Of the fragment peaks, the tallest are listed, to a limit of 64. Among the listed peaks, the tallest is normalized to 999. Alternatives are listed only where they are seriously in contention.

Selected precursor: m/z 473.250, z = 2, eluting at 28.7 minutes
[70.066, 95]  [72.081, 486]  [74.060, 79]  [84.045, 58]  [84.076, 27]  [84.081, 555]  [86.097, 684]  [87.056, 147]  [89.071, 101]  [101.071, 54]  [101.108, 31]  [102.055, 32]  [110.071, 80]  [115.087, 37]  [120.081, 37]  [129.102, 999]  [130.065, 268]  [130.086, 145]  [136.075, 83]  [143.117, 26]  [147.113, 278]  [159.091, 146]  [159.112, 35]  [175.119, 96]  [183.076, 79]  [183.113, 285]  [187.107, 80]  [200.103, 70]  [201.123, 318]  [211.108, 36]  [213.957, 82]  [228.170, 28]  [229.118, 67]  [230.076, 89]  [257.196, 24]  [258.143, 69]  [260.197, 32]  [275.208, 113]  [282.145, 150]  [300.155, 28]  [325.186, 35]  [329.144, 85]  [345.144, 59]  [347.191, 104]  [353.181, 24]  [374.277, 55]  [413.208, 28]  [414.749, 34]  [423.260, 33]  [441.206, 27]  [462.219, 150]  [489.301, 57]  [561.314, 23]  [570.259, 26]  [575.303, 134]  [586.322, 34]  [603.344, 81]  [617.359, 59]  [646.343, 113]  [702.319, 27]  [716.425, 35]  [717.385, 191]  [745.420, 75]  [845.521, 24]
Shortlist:
1) EVAAIDAEK - confident, 99%
Mods: none | Elemental formula: C40H68N10O16 | Calculated mass: 944.4815 Da | Intensity explained: 58% | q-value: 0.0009
Peak assignments: 147.113 [y1], 347.191 [y3], 462.219 [y4], 575.303 [y5], 646.343 [y6], 229.118 [b2], 300.155 [b3], 129.102 [y1-H2O], 130.086 [y1-NH3], 258.143 [y2-H2O], 211.108 [b2-H2O], 282.145 [b3-H2O], 353.181 [b4-H2O], 102.055 [a1], 201.123 [a2], 72.081 [imm. V], 84.045 [imm. E-H2O], 84.081 [imm. K-NH3], 86.097 [imm. L/I], 101.108 [imm. K]

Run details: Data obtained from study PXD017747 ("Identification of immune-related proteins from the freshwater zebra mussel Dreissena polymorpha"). Sample organism: Dreissena polymorpha. Digestion of the proteins employed trypsin. The spectra were recorded on Q Exactive HF.